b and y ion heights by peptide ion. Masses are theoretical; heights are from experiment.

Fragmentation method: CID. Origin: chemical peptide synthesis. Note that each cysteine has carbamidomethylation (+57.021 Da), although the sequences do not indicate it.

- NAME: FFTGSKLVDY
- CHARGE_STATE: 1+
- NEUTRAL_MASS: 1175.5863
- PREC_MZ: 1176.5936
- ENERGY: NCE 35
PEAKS
1. 396.18 : 16 y3
2. 396.19 : 16 b3
3. 453.21 : 13 b4
4. 509.26 : 8 y4
5. 540.25 : 74 b5
6. 637.36 : 77 y5
7. 668.34 : 157 b6
8. 724.39 : 35 y6
9. 781.41 : 602 y7
10. 781.42 : 602 b7
11. 880.49 : 914 b8
12. 882.46 : 148 y8
13. 995.52 : 1000 b9
14. 1029.53 : 13 y9

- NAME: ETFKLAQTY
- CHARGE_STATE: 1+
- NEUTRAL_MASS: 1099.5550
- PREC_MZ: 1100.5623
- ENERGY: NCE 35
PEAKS
1. 378.17 : 29 b3
2. 411.19 : 11 y3
3. 482.22 : 30 y4
4. 506.26 : 230 b4
5. 595.31 : 35 y5
6. 619.34 : 647 b5
7. 690.38 : 785 b6
8. 723.40 : 363 y6
9. 818.44 : 885 b7
10. 870.47 : 322 y7
11. 919.49 : 1000 b8
12. 971.52 : 124 y8

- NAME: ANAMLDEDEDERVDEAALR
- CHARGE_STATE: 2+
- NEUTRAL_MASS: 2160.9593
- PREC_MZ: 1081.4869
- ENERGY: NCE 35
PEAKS
1. 359.24 : 36 y3
2. 388.16 : 26 b4
3. 430.28 : 307 y4
4. 501.25 : 71 b5
5. 529.78 : 525 y9^2
6. 559.32 : 961 y5
7. 587.30 : 77 y10^2
8. 616.28 : 57 b6
9. 651.82 : 441 y11^2
10. 674.35 : 160 y6
11. 695.28 : 4 b12^2
12. 709.33 : 221 y12^2
13. 745.32 : 63 b7
14. 773.42 : 987 y7
15. 773.85 : 987 y13^2
16. 802.33 : 16 b14^2
17. 831.37 : 93 y14^2
18. 860.35 : 98 b8
19. 887.91 : 39 y15^2
20. 902.37 : 345 b16^2
21. 929.52 : 207 y8
22. 937.89 : 20 b17^2
23. 953.43 : 141 y16^2
24. 988.95 : 305 y17^2
25. 989.39 : 124 b9
26. 994.43 : 44 b18^2
27. 1058.56 : 921 y9
28. 1104.42 : 86 b10
29. 1173.59 : 149 y10
30. 1233.46 : 59 b11
31. 1302.63 : 315 y11
32. 1389.56 : 67 b12
33. 1417.66 : 48 y12
34. 1488.63 : 32 b13
35. 1546.70 : 15 y13
36. 1603.65 : 1000 b14
37. 1661.72 : 12 y14
38. 1732.70 : 252 b15
39. 1774.81 : 15 y15
40. 1803.73 : 43 b16
41. 1874.77 : 35 b17
42. 1987.85 : 147 b18

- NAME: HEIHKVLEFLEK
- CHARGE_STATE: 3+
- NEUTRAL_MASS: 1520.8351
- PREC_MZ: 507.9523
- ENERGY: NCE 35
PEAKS
1. 147.11 : 34 y1
2. 190.60 : 3 b3^2
3. 195.12 : 6 y3^2
4. 259.13 : 34 b4^2
5. 267.11 : 233 b2
6. 268.66 : 32 y4^2
7. 276.16 : 33 y2
8. 323.18 : 1000 b5^2
9. 333.18 : 7 y5^2
10. 372.71 : 848 b6^2
11. 380.19 : 147 b3
12. 389.24 : 38 y3
13. 429.25 : 161 b7^2
14. 439.26 : 18 y7^2
15. 493.77 : 150 b8^2
16. 503.30 : 19 y8^2
17. 517.25 : 222 b4
18. 536.31 : 169 y4
19. 567.31 : 94 b9^2
20. 571.83 : 69 y9^2
21. 623.85 : 216 b10^2
22. 628.37 : 287 y10^2
23. 645.35 : 56 b5
24. 665.35 : 243 y5
25. 688.37 : 338 b11^2
26. 692.90 : 247 y11^2
27. 744.42 : 14 b6
28. 778.43 : 833 y6
29. 857.50 : 10 b7
30. 877.50 : 575 y7
31. 986.54 : 8 b8
32. 1005.60 : 48 y8
33. 1133.61 : 2 b9
34. 1142.66 : 3 y9

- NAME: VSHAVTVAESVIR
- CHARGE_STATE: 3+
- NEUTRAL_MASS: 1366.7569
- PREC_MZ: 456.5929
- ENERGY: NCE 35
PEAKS
1. 162.59 : 1 b3^2
2. 175.12 : 176 y1
3. 187.11 : 18 b2
4. 194.14 : 8 y3^2
5. 237.66 : 42 y4^2
6. 247.64 : 7 b5^2
7. 288.20 : 566 y2
8. 298.16 : 45 b6^2
9. 302.18 : 153 y5^2
10. 324.17 : 10 b3
11. 337.70 : 589 y6^2
12. 347.70 : 256 b7^2
13. 383.22 : 638 b8^2
14. 387.23 : 569 y7^2
15. 387.27 : 569 y3
16. 395.20 : 27 b4
17. 437.75 : 250 y8^2
18. 447.74 : 131 b9^2
19. 474.30 : 1000 y4
20. 487.29 : 20 y9^2
21. 491.25 : 255 b10^2
22. 494.27 : 86 b5
23. 522.81 : 115 y10^2
24. 540.79 : 227 b11^2
25. 591.34 : 18 y11^2
26. 595.32 : 344 b6
27. 597.33 : 78 b12^2
28. 603.35 : 864 y5
29. 674.38 : 415 y6
30. 694.39 : 452 b7
31. 765.43 : 211 b8
32. 773.45 : 16 y7
33. 874.50 : 3 y8
34. 894.47 : 42 b9
35. 981.50 : 18 b10
36. 1080.57 : 2 b11

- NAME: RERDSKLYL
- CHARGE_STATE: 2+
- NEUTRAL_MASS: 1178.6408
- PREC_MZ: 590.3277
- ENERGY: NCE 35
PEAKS
1. 279.14 : 159 b4^2
2. 286.15 : 245 b2
3. 295.17 : 200 y2
4. 312.19 : 40 y5^2
5. 322.66 : 23 b5^2
6. 369.71 : 68 y6^2
7. 386.71 : 370 b6^2
8. 408.25 : 81 y3
9. 442.25 : 234 b3
10. 443.25 : 273 b7^2
11. 447.76 : 36 y7^2
12. 512.28 : 60 y8^2
13. 524.78 : 1000 b8^2
14. 536.34 : 216 y4
15. 557.28 : 659 b4
16. 623.38 : 803 y5
17. 644.31 : 79 b5
18. 738.40 : 89 y6
19. 772.41 : 97 b6
20. 885.49 : 19 b7
21. 894.50 : 155 y7
22. 1023.55 : 38 y8
23. 1048.55 : 10 b8

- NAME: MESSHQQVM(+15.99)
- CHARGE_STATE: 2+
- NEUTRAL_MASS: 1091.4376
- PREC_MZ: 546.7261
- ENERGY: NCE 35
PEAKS
1. 166.05 : 293 y1
2. 261.09 : 160 b2
3. 265.12 : 221 y2
4. 348.12 : 25 b3
5. 350.64 : 17 b6^2
6. 393.18 : 38 y3
7. 414.67 : 60 b7^2
8. 416.68 : 59 y7^2
9. 435.15 : 11 b4
10. 464.20 : 244 b8^2
11. 521.24 : 48 y4
12. 572.21 : 80 b5
13. 658.30 : 36 y5
14. 700.27 : 97 b6
15. 745.33 : 48 y6
16. 828.33 : 402 b7
17. 832.36 : 392 y7
18. 927.40 : 1000 b8
19. 961.40 : 37 y8

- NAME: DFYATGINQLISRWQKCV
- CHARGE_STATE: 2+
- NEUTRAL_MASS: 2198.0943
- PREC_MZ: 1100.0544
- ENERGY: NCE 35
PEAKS
1. 406.21 : 176 y3
2. 426.17 : 58 b3
3. 497.20 : 67 b4
4. 534.27 : 45 y4
5. 595.33 : 22 y9^2
6. 598.25 : 43 b5
7. 655.27 : 82 b6
8. 659.36 : 42 y10^2
9. 716.38 : 47 y11^2
10. 720.35 : 85 y5
11. 740.38 : 97 b13^2
12. 801.43 : 157 y13^2
13. 833.42 : 64 b14^2
14. 851.96 : 86 y14^2
15. 876.45 : 144 y6
16. 882.40 : 111 b8
17. 887.48 : 141 y15^2
18. 897.45 : 51 b15^2
19. 961.50 : 43 b16^2
20. 963.48 : 594 y7
21. 969.01 : 110 y16^2
22. 1010.46 : 88 b9
23. 1041.51 : 667 b17^2
24. 1042.54 : 1000 y17^2
25. 1076.57 : 308 y8
26. 1123.54 : 74 b10
27. 1189.65 : 176 y9
28. 1236.63 : 61 b11
29. 1317.71 : 86 y10
30. 1323.66 : 18 b12
31. 1431.75 : 294 y11
32. 1479.76 : 224 b13
33. 1544.84 : 30 y12
34. 1601.86 : 125 y13
35. 1665.84 : 159 b14
36. 1702.91 : 45 y14
37. 1773.94 : 32 y15
38. 1793.90 : 200 b15
39. 1921.99 : 33 b16
40. 1937.01 : 2 y16

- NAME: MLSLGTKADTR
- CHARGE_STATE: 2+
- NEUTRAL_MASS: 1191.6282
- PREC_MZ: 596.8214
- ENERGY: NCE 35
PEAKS
1. 175.12 : 10 y1
2. 245.13 : 23 b2
3. 276.17 : 773 y2
4. 332.16 : 20 b3
5. 346.19 : 2 y6^2
6. 374.70 : 6 y7^2
7. 391.19 : 18 y3
8. 431.24 : 22 y8^2
9. 445.25 : 4 b4
10. 459.24 : 3 b9^2
11. 462.23 : 35 y4
12. 474.76 : 130 y9^2
13. 502.27 : 5 b5
14. 509.77 : 3 b10^2
15. 531.30 : 39 y10^2
16. 590.33 : 30 y5
17. 603.32 : 7 b6
18. 691.37 : 40 y6
19. 731.41 : 20 b7
20. 748.39 : 152 y7
21. 802.45 : 22 b8
22. 861.48 : 32 y8
23. 917.48 : 1000 b9
24. 948.51 : 80 y9
25. 1018.52 : 8 b10
26. 1061.59 : 7 y10

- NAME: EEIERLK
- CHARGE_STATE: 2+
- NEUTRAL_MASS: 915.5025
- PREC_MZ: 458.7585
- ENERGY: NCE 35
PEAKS
1. 147.11 : 147 y1
2. 259.09 : 336 b2
3. 260.20 : 111 y2
4. 273.17 : 20 y4^2
5. 329.16 : 40 b5^2
6. 329.72 : 241 y5^2
7. 372.18 : 87 b3
8. 385.71 : 225 b6^2
9. 394.24 : 324 y6^2
10. 416.30 : 585 y3
11. 501.22 : 819 b4
12. 545.34 : 659 y4
13. 657.32 : 141 b5
14. 658.42 : 1000 y5
15. 770.40 : 416 b6
16. 787.47 : 96 y6

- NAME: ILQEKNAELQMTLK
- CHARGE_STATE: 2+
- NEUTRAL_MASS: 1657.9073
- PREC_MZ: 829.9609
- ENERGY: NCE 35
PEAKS
1. 260.20 : 24 y2
2. 355.23 : 96 b3
3. 361.24 : 89 y3
4. 399.23 : 23 b7^2
5. 467.26 : 47 y8^2
6. 484.28 : 175 b4
7. 492.29 : 106 y4
8. 520.29 : 47 b9^2
9. 524.28 : 54 y9^2
10. 584.32 : 71 b10^2
11. 588.33 : 76 y10^2
12. 612.37 : 88 b5
13. 620.34 : 175 y5
14. 649.84 : 82 b11^2
15. 652.85 : 253 y11^2
16. 700.37 : 135 b12^2
17. 716.88 : 447 y12^2
18. 726.41 : 207 b6
19. 733.43 : 287 y6
20. 756.91 : 60 b13^2
21. 773.42 : 410 y13^2
22. 797.45 : 339 b7
23. 862.47 : 207 y7
24. 926.49 : 158 b8
25. 933.51 : 244 y8
26. 1039.58 : 150 b9
27. 1047.55 : 1000 y9
28. 1167.64 : 147 b10
29. 1175.65 : 278 y10
30. 1298.68 : 76 b11
31. 1304.69 : 160 y11
32. 1399.72 : 69 b12
33. 1432.75 : 35 y12
34. 1512.81 : 60 b13

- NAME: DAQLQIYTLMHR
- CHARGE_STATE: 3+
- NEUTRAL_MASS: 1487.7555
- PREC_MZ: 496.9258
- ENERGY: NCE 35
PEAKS
1. 156.59 : 4 y2^2
2. 175.12 : 40 y1
3. 187.07 : 127 b2
4. 222.11 : 3 y3^2
5. 278.65 : 11 y4^2
6. 312.18 : 18 y2
7. 315.13 : 85 b3
8. 329.18 : 34 y5^2
9. 410.71 : 90 y6^2
10. 428.21 : 63 b4
11. 443.22 : 69 y3
12. 467.25 : 163 y7^2
13. 531.28 : 258 y8^2
14. 556.27 : 51 b5
15. 556.30 : 51 y4
16. 587.82 : 1000 y9^2
17. 651.85 : 881 y10^2
18. 657.35 : 38 y5
19. 669.36 : 23 b6
20. 687.37 : 31 y11^2
21. 820.41 : 25 y6
22. 832.42 : 6 b7
23. 933.47 : 13 b8
24. 933.50 : 13 y7
25. 1046.55 : 2 b9
26. 1061.56 : 2 y8